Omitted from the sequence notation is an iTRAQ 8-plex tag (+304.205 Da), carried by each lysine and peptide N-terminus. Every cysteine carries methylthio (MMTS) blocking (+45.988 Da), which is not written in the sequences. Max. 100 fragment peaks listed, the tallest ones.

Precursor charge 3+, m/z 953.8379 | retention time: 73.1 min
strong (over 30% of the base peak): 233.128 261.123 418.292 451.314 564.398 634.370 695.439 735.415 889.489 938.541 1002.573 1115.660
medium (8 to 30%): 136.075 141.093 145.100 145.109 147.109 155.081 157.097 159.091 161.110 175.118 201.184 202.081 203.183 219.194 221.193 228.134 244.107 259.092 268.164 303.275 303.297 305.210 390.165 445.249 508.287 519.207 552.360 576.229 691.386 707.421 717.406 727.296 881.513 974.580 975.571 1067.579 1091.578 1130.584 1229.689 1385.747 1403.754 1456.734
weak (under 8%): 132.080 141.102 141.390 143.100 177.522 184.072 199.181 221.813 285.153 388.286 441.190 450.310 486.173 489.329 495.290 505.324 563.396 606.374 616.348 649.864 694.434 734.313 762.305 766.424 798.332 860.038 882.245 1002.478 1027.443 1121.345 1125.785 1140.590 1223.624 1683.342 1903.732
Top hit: LSETPGLINSSPYEEGWMIK (confidence 99%)
PTMs: only the fixed ones
Calculated monoisotopic mass: 2858.4986 Da
Precursor error: -2.3 ppm
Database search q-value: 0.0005
Protein match: Glycine cleavage system H protein (LOC543355, A0A3B6NSE8)
Position in protein: 117-136
Protein's organism: Triticum aestivum
Order not fixed by the main ion series: P5-G6, P12-E14
Explained peaks:
y(1) +K	451.314
y(2) +I	564.398
y(3) +M	695.439
y(4) +W	881.513
y(5) +G	938.541
y(6) +E	1067.579
y(9) +PYE	1456.734
b(1) +L	418.292
b(2) +S	505.324
b(3) +E	634.370
b(4) +T	735.415
b(6) +PG	889.489
b(7) +L	1002.573
b(8) +I	1115.660
b(9) +N	1229.689
b(11) +SS	1403.754
b(3)-H2O	616.348
b(4)-H2O	717.406
b(11)-H2O	1385.747
a(3)	606.374
a(4)	707.421
a(7)	974.580
PG internal	155.081
NS-H2O internal	184.072
NS internal	202.081
IN internal	228.134
PY-CO internal	233.128
GW internal	244.107
EE internal	259.092
PY internal	261.123
PGL internal	268.164
PYE internal	390.165
PGLIN internal	495.290
PYEE internal	519.207
PYEEG internal	576.229
PYEEGW internal	762.305
Imm-Y	136.075
Imm-W	159.091
whole tag	305.210

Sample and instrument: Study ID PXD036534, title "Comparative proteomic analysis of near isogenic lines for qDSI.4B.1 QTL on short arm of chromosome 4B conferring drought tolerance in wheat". Origin (species): Triticum aestivum. Conditions of this sample: strain: near-isogenic line pair qDSI.4B.1-8; material: flag leaf; time: 7 days after anthesis; fraction: 8. For digestion, trypsin was used. Acquisition was done on Q Exactive HF.